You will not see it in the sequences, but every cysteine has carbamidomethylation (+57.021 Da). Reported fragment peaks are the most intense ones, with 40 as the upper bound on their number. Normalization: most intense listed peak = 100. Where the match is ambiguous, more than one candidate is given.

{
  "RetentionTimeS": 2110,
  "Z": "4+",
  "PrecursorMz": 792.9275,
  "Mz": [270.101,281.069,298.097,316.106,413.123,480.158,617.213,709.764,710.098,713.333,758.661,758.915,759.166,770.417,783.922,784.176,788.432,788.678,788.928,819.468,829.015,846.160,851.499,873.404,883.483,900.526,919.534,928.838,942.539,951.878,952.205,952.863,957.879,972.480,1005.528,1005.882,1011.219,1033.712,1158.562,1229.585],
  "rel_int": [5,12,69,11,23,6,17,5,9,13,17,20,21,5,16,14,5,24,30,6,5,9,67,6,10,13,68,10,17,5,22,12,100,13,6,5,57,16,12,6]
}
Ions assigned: {"1033.712": "y9", "829.015": "y14^2", "709.764": "y18^3", "851.499": "y23^3", "900.526": "y24^3 +F", "919.534": "y25^3 +G", "957.879": "y26^3 +N[Deamidated]", "1011.219": "y27^3 +C", "758.661": "y27^4", "298.097": "b2 +HC", "413.123": "b3 +N[Deamidated]", "617.213": "b5 +GF", "270.101": "a2", "788.432": "precursor-18^4", "788.678": "precursor-17^4", "480.158": "internal CN[Deamidated]GF", "710.098": "y18^3 M+1", "758.915": "y27^4 M+1", "759.166": "y27^4 M+2", "788.928": "precursor-17^4 M+1"}
First choice: HCN[Deamidated]GFPAGAEVTNRPSPWRPLVLLIPLR - fairly confident, 90%
Formula: C144H226N42O37S; Monoisotopic mass: 3167.6815 Da; Precursor mass error: -0.2 ppm; Protein: Cysteine protease ATG4B (ATG4B, Q9Y4P1); Organism: Homo sapiens; Precursor neutral mass: 3167.681 Da

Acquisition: Taxon: Homo sapiens. Sample conditions: run type: fraction series; strain: Hep3B; material: cells; health: hepatocellular carcinoma; method: Q Exactive, data-dependent LC-MS/MS; fraction: fraction 23. Fragmentation used: HCD.